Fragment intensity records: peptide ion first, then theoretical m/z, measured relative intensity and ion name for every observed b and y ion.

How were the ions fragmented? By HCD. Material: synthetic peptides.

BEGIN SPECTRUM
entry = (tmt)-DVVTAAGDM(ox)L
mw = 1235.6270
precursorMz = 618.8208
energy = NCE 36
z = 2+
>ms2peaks
• 132.102 -> I=4 = y1
• 279.137 -> I=29 = y2
• 345.197 -> I=29 = b1
• 394.164 -> I=4 = y3
• 444.266 -> I=49 = b2
• 522.223 -> I=2 = y5
• 543.334 -> I=70 = b3
• 644.382 -> I=77 = b4
• 715.419 -> I=100 = b5
• 786.456 -> I=47 = b6
• 843.477 -> I=17 = b7
• 958.504 -> I=60 = b8
END SPECTRUM

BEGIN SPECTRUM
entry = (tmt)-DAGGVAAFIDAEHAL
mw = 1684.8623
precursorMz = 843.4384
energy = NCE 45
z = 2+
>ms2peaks
• 132.102 -> I=2 = y1
• 203.139 -> I=2 = y2
• 340.198 -> I=13 = y3
• 345.197 -> I=36 = b1
• 416.234 -> I=17 = b2
• 473.256 -> I=16 = b3
• 529.269 -> I=3 = y10 2+
• 530.277 -> I=71 = b4
• 629.346 -> I=88 = b5
• 700.383 -> I=100 = b6
• 771.420 -> I=88 = b7
• 918.488 -> I=24 = b8
• 1031.572 -> I=2 = b9
• 1146.599 -> I=12 = b10
• 1217.636 -> I=1 = b11
• 1346.679 -> I=1 = b12
END SPECTRUM

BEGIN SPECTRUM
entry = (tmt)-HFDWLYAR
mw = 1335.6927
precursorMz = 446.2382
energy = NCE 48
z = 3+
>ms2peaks
• 175.119 -> I=65 = y1
• 184.118 -> I=15 = b1 2+
• 246.156 -> I=23 = y2
• 315.166 -> I=9 = b3 2+
• 367.229 -> I=100 = b1
• 409.219 -> I=35 = y3
• 514.298 -> I=10 = b2
• 522.303 -> I=20 = y4
• 629.324 -> I=32 = b3
• 708.383 -> I=5 = y5
END SPECTRUM

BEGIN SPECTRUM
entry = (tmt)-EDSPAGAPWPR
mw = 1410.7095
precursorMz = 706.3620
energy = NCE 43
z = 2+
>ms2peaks
• 175.119 -> I=20 = y1
• 272.172 -> I=39 = y2
• 359.213 -> I=29 = b1
• 458.251 -> I=4 = y3
• 474.240 -> I=100 = b2
• 555.304 -> I=28 = y4
• 561.272 -> I=41 = b3
• 626.341 -> I=6 = y5
• 658.325 -> I=5 = b4
• 683.362 -> I=8 = y6
• 729.362 -> I=14 = b5
• 754.399 -> I=5 = y7
• 786.383 -> I=71 = b6
• 851.452 -> I=30 = y8
• 857.420 -> I=72 = b7
• 938.484 -> I=75 = y9
• 954.473 -> I=4 = b8
• 1053.511 -> I=13 = y10
• 1140.552 -> I=3 = b9
• 1237.605 -> I=4 = b10
END SPECTRUM

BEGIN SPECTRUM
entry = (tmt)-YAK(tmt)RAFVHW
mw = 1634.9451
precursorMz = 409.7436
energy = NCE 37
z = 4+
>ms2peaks
• 205.097 -> I=46 = y1
• 326.548 -> I=70 = b4 3+
• 342.156 -> I=23 = y2
• 350.227 -> I=29 = b5 3+
• 393.234 -> I=40 = b1
• 399.250 -> I=80 = b6 3+
• 411.268 -> I=54 = b3 2+
• 432.273 -> I=44 = b7 3+
• 464.271 -> I=15 = b2
• 477.959 -> I=10 = b8 3+
• 489.318 -> I=16 = b4 2+
• 524.837 -> I=33 = b5 2+
• 598.371 -> I=100 = b6 2+
• 647.905 -> I=62 = b7 2+
END SPECTRUM

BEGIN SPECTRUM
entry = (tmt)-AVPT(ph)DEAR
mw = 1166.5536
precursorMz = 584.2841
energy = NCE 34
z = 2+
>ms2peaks
• 175.119 -> I=28 = y1
• 246.156 -> I=100 = y2
• 301.207 -> I=33 = b1
• 375.199 -> I=67 = y3
• 400.276 -> I=87 = b2
• 490.226 -> I=16 = y4
• 497.328 -> I=2 = b3
• 768.292 -> I=2 = y6
• 793.369 -> I=3 = b5
• 922.412 -> I=3 = b6
• 993.449 -> I=1 = b7
END SPECTRUM